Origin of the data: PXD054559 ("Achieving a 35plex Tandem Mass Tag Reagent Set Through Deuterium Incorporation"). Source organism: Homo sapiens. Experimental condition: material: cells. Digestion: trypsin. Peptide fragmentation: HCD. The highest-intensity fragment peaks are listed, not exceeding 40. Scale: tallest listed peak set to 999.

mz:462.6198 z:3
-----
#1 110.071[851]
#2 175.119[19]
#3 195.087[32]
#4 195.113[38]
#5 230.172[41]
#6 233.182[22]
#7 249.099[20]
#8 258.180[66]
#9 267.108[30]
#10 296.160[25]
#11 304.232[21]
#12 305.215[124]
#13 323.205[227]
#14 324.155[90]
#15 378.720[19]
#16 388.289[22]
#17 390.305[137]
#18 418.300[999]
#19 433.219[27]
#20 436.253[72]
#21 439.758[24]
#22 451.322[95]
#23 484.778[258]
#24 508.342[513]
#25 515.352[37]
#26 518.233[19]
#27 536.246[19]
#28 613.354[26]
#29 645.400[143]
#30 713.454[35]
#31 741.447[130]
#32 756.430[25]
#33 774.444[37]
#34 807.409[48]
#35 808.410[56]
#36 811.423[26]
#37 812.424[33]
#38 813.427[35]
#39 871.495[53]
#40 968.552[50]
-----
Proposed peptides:
* (+304.21)-LPPEHGK(+304.21), probability 0.80
* (+304.21)-IPPEHGK(+304.21), probability 0.20
The sequence fits with Ile and with Leu.
Observed mass: 1384.838 Da
Labelled peaks, assuming the first:
| m/z | ion |
|---|---|
| 110.071 | imm H |
| 195.087 | internal HG |
| 195.113 | internal PP |
| 249.099 | internal EH-H2O |
| 267.108 | internal EH |
| 305.215 | cleaved tag |
| 323.205 | y3++ |
| 324.155 | internal PPE |
| 378.720 | y4-H2O++ |
| 390.305 | a1 |
| 418.300 | b1 |
| 436.253 | y5++ |
| 439.758 | b5++ |
| 451.322 | y1 |
| 484.778 | y6++ |
| 508.342 | y2 |
| 515.352 | b2 |
| 518.233 | internal PPEHG |
| 645.400 | y3 |
| 713.454 | a4 |
| 741.447 | b4 |
| 756.430 | y4-H2O |
| 774.444 | y4 |
| 871.495 | y5 |
| 968.552 | y6 |